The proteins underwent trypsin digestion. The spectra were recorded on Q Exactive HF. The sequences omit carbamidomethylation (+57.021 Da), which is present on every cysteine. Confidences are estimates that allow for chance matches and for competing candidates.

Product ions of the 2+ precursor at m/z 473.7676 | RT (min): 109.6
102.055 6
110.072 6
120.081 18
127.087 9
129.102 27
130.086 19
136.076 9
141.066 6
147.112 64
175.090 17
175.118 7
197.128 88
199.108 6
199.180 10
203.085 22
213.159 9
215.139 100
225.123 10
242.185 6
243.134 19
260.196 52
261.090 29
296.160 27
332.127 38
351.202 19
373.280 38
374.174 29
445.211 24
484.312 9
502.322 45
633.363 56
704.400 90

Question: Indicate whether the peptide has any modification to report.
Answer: None.

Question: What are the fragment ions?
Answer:
147.112: y1 +K
260.196: y2 +L
373.280: y3 +I
502.322: y4 +E
633.363: y5 +M
704.400: y6 +A
243.134: b2 +EL
445.211: b4 +AM
129.102: y1-H2O
130.086: y1-NH3
242.185: y2-H2O
484.312: y4-H2O
225.123: b2-H2O
296.160: b3-H2O
102.055: a1
215.139: a2
175.090: int AM-CO
203.085: int AM
261.090: int ME
332.127: int AME
374.174: int MEI

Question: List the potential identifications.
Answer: ELAMEILK (99%)

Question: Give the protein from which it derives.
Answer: Abc transport system ATP-binding protein (NAMH_0209, B9L7M5, Nautilia profundicola), residues 128 to 135.